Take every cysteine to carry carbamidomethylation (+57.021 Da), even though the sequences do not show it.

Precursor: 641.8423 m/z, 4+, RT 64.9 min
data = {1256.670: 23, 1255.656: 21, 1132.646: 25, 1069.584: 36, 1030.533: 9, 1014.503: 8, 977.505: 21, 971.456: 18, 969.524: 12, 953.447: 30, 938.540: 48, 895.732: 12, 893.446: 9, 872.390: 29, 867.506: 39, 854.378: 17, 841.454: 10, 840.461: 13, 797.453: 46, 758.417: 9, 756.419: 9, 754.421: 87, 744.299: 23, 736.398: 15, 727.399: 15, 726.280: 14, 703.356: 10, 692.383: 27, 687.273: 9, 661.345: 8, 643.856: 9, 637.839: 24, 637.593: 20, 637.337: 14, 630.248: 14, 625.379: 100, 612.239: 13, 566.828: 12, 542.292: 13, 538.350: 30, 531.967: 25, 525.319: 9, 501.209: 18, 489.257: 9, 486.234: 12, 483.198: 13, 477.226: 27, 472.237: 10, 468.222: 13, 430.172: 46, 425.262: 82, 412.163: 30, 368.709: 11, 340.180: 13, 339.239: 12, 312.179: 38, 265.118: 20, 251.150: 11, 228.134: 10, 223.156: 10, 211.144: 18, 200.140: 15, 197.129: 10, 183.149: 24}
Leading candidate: EYHAEGGKVPIKWMALESILHR
Reliability: very high, 99%
Lower-ranked matches: none
Error: +1.2 ppm
Bond coverage: 17 of 21
Protein: Epidermal growth factor receptor (EGFR, P00533)
Organism: Homo sapiens
Precursor neutral mass: 2563.340 Da
Residues the ladder does not order: E1-H3, P10-I11, H21-R22
Marked peaks: 312.179 y2+; 425.262 y3+; 538.350 y4+; 625.379 y5+; 754.421 y6+; 867.506 y7+; 938.540 y8+; 1069.584 y9+; 1255.656 y10+; 692.383 y11++; 797.453 y13++; 531.967 y13+++; 430.172 b3+; 501.209 b4+; 630.248 b5+; 687.273 b6+; 744.299 b7+; 872.390 b8+; 971.456 b9+; 486.234 b9++; 368.709 y6-H2O++; 412.163 b3-H2O+; 483.198 b4-H2O+; 612.239 b5-H2O+; 726.280 b7-H2O+; 854.378 b8-H2O+; 953.447 b9-H2O+; 477.226 b9-H2O++; 265.118 a2+; 637.337 precursor-H2O++++; 637.593 precursor-NH3++++; 183.149 int. PI-CO; 197.129 int. VP; 211.144 int. PI; 223.156 int. LH-CO; 251.150 int. LH; 339.239 int. PIK; 525.319 int. PIKW; 727.399 int. PIKWMA; 637.839 precursor-NH3++++ isotope; 1256.670 y10+ isotope

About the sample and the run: The sample was taken from Homo sapiens. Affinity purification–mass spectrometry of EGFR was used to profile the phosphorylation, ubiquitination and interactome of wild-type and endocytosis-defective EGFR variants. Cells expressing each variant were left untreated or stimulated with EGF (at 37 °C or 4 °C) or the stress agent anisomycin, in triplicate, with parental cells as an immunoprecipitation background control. Recorded for this sample: material: cells; treatment: EGF; extract: EGFR immunoprecipitate; method: AP-MS, Q Exactive. Proteolysis: trypsin. These are HCD spectra.